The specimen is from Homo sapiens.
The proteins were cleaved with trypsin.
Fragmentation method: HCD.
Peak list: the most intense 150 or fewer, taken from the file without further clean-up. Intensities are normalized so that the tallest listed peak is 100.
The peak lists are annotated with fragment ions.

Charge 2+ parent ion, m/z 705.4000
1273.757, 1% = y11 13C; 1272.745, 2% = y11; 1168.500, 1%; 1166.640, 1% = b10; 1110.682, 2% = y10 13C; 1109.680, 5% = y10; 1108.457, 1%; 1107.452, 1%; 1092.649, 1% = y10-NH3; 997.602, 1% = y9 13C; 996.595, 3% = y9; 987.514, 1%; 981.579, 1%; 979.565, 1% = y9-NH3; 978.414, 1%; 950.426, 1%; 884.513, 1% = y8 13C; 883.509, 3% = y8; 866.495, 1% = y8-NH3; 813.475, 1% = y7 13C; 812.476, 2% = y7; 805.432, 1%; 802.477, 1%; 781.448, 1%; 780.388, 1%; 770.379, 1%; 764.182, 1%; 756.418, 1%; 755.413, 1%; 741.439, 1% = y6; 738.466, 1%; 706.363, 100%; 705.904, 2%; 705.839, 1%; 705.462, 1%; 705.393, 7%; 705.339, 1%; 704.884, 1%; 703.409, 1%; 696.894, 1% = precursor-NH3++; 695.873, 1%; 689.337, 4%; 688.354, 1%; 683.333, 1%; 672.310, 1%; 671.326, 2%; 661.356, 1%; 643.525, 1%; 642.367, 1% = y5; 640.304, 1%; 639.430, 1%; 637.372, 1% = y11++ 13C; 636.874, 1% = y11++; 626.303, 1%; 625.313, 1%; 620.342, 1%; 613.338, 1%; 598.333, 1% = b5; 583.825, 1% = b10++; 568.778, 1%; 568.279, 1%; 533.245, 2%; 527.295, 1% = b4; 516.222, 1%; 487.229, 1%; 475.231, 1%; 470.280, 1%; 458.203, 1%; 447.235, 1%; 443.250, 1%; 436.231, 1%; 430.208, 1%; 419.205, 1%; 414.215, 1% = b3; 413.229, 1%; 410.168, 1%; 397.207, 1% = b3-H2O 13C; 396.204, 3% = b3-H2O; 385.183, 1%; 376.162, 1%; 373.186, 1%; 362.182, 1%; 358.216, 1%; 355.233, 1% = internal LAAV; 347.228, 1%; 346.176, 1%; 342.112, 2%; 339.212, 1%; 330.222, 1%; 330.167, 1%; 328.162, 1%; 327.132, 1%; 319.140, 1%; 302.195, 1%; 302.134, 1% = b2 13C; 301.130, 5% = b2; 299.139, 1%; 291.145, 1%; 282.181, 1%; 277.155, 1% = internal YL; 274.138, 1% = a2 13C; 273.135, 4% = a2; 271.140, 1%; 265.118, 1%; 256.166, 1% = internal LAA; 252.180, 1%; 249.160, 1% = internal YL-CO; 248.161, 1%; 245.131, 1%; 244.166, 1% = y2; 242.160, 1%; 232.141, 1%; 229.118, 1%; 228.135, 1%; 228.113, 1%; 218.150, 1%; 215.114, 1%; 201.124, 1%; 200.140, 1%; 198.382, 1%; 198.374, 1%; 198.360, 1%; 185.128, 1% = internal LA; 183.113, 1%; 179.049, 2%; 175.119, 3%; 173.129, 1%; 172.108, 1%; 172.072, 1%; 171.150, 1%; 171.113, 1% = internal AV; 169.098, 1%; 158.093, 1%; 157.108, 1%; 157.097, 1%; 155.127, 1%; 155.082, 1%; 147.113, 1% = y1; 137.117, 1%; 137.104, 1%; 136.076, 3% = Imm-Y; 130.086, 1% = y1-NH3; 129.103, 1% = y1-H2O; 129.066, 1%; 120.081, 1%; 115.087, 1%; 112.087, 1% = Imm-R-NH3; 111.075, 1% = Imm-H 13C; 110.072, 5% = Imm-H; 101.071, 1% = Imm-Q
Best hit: HYLLAAVNRQPK
P(correct): 0.90
Error: -6.0 ppm
Explained intensity: 24%
Backbone bonds with an ion: 9 of 11
Organism: Homo sapiens
Precursor neutral mass: 1408.785 Da